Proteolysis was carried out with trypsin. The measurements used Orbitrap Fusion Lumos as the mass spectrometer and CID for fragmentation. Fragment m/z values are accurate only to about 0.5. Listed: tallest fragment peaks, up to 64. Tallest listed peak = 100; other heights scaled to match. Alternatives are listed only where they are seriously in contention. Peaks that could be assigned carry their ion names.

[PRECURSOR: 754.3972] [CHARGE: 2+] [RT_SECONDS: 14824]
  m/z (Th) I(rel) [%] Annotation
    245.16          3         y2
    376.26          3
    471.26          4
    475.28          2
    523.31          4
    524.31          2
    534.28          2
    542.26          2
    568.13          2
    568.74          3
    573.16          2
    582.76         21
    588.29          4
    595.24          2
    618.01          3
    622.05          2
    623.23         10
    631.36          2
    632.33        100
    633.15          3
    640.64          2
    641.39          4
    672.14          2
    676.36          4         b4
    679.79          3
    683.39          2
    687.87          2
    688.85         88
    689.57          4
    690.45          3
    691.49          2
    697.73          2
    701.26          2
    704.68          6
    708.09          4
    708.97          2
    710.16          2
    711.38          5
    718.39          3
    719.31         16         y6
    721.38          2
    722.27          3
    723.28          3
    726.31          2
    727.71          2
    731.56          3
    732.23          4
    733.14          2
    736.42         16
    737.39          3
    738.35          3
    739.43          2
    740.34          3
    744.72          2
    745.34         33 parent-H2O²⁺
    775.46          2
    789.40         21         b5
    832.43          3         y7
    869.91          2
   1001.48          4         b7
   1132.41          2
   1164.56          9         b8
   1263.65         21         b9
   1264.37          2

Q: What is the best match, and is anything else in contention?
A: [TMT6plex]-DAMELPDYVLL, 99%

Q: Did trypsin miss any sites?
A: Zero.

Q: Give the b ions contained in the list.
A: b4, b5, b7, b8 and b9.

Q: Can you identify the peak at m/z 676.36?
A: It is b4 at m/z 676.36: the first 4 residues (DAME), charge 1+.